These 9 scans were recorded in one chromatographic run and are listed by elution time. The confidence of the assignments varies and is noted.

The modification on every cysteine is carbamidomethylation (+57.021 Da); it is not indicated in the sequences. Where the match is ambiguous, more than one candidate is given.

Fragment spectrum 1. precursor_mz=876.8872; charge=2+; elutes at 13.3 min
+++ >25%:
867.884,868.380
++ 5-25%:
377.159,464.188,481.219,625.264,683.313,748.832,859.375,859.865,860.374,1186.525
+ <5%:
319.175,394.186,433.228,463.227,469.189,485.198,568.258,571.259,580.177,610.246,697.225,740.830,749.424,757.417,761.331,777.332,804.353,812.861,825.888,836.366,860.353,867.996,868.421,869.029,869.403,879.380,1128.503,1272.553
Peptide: QQHSSGPGGSFGYSSGGR
Certainty: high
Bond coverage: 10 of 17
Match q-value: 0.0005
Fragment matches: 377.159 -> b3-NH3 | 394.186 -> b3 | 463.227 -> y5 | 464.188 -> b4-NH3 | 481.219 -> b4 | 568.258 -> b5 | 625.264 -> b6 | 683.313 -> y7 | 748.832 -> y16++ | 761.331 -> b16++ | 804.353 -> y17-NH3++ | 812.861 -> y17++ | 836.366 -> b9 | 867.884 -> precursor-H2O++ | 868.380 -> precursor-NH3++ | 1128.503 -> y12 | 1272.553 -> y14

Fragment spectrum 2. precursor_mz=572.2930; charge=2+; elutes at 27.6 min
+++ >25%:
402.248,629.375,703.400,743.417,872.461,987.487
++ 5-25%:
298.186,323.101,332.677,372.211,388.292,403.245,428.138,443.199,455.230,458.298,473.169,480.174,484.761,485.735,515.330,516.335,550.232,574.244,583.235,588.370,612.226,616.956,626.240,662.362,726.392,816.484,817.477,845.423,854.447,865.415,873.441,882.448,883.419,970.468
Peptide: GVDENNINLR
Certainty: high
Bond coverage: 6 of 9
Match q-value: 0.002
Fragment matches: 372.211 -> y6++ | 402.248 -> y3 | 485.735 -> y8-NH3++ | 515.330 -> y4 | 612.226 -> b6-NH3 | 629.375 -> y5 | 726.392 -> y6-NH3 | 743.417 -> y6 | 854.447 -> y7-H2O | 872.461 -> y7 | 970.468 -> y8-NH3 | 987.487 -> y8

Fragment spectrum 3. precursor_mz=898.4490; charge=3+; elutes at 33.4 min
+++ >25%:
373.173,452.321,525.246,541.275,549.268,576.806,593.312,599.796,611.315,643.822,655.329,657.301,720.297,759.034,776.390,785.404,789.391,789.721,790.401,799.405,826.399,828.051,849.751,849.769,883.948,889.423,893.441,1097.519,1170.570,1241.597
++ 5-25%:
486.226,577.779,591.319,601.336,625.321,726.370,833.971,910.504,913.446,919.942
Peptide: IVDPYRAEHVSIDTPSHSANTANAK
Certainty: fairly high
Bond coverage: 7 of 24
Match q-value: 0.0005
Fragment matches: 541.275 -> b9++ | 549.268 -> y11++ | 599.796 -> y12++ | 625.321 -> b11-H2O++ | 657.301 -> y13++ | 776.390 -> y8 | 789.391 -> y22+++ | 789.721 -> y22+++ isotope | 790.401 -> b14-NH3++ | 913.446 -> y9 | 1097.519 -> y11

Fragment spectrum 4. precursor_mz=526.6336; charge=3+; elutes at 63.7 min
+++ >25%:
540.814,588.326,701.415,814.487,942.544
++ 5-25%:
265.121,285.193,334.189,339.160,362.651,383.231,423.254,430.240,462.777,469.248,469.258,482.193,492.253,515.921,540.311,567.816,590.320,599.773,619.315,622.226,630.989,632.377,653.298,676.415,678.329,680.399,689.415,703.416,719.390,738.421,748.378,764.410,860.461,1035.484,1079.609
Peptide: SNLLAHQLIWNIR
Certainty: high
Bond coverage: 6 of 12
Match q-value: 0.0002
Fragment matches: 430.240 -> b8-H2O++ | 540.311 -> y8++ | 588.326 -> y4 | 619.315 -> b6-NH3 | 632.377 -> y10++ | 680.399 -> y11-NH3++ | 701.415 -> y5 | 764.410 -> b7 | 814.487 -> y6 | 860.461 -> b8-NH3 | 942.544 -> y7 | 1079.609 -> y8

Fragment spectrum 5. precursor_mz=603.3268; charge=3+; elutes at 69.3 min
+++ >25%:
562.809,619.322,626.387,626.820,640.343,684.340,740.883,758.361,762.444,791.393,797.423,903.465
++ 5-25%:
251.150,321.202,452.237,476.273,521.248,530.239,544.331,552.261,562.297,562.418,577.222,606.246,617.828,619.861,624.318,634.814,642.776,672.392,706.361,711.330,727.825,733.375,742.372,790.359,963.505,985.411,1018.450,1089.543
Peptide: TILLDEFDVHSHLLR
Certainty: fairly high
Bond coverage: 6 of 14
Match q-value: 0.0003
Fragment matches: 562.297 -> y9++ | 617.828 -> y10-H2O++ | 626.820 -> y10++ | 684.340 -> y11++ | 740.883 -> y12++ | 762.444 -> y6 | 797.423 -> y13++

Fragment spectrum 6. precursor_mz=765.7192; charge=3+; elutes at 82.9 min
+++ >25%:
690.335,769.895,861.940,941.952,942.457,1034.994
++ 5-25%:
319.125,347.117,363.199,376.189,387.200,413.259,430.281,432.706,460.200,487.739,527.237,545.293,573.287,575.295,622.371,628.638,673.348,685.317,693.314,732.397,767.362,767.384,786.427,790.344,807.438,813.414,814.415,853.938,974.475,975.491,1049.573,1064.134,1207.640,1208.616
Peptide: ILWCPSPYASAELFEDLKR
Certainty: fairly high
Bond coverage: 8 of 18
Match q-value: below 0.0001
Fragment matches: 319.125 -> int WC-CO | 347.117 -> int WC | 413.259 -> b3 | 460.200 -> int LWC | 545.293 -> a4 | 573.287 -> b4 | 690.335 -> y17+++ | 769.895 -> y13++ | 807.438 -> y6 | 813.414 -> y14++ | 861.940 -> y15++ | 941.952 -> y16++ | 942.457 -> y16++ isotope | 1034.994 -> y17++ | 1049.573 -> y8 | 1207.640 -> y10

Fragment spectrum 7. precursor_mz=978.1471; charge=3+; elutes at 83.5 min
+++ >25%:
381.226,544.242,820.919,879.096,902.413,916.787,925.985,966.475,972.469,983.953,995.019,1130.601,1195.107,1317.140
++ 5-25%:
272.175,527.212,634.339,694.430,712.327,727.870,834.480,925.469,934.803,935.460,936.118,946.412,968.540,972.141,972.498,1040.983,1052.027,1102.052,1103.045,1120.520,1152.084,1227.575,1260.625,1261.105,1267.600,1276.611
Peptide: WLDETVTDHPIWWHYLCISVPHK
Certainty: low
Fragment matches: 272.175 -> a2 | 381.226 -> y3 | 544.242 -> b4 | 972.141 -> precursor-H2O+++ | 972.469 -> precursor-NH3+++ | 1195.107 -> y19++ | 1267.600 -> b20-H2O++ | 1276.611 -> b20++ | 1317.140 -> y21++

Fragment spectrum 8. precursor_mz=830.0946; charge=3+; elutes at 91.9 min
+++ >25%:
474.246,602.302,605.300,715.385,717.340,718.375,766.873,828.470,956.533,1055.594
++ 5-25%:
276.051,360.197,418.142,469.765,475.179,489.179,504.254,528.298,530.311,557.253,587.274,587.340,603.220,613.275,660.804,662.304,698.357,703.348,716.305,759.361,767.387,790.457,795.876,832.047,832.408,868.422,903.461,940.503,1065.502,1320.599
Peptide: ITSTAMLNACQELVQLIQNQGR
Certainty: high
Bond coverage: 12 of 21
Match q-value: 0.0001
Fragment matches: 360.197 -> y3 | 418.142 -> int CQE | 474.246 -> b5 | 489.179 -> int ACQE | 528.298 -> y9++ | 602.302 -> y5 | 605.300 -> b6 | 698.357 -> y6-NH3 | 715.385 -> y6 | 718.375 -> b7 | 828.470 -> y7 | 832.408 -> b8 | 903.461 -> b9 | 956.533 -> y8 | 1055.594 -> y9 | 1320.599 -> b12

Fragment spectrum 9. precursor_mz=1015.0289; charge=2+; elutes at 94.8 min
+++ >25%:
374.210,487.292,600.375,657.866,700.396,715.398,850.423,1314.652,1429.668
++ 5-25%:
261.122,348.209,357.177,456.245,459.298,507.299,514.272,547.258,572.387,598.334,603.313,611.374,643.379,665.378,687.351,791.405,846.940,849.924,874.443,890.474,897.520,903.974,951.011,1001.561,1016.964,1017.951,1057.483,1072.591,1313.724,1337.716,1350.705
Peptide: YPLIIDPSGQAFEFLYR
Certainty: fairly high
Bond coverage: 7 of 16
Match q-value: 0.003
Fragment matches: 261.122 -> b2 | 374.210 -> b3 | 459.298 -> a4 | 487.292 -> b4 | 598.334 -> y4 | 600.375 -> b5 | 715.398 -> b6 | 874.443 -> y6 | 1314.652 -> y11 | 1429.668 -> y12

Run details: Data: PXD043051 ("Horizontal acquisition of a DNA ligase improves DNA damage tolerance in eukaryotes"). Species sampled: Adineta vaga. Experimental condition: material: whole animal soluble protein extract. Protease used: trypsin. The instrument used was timsTOF Pro.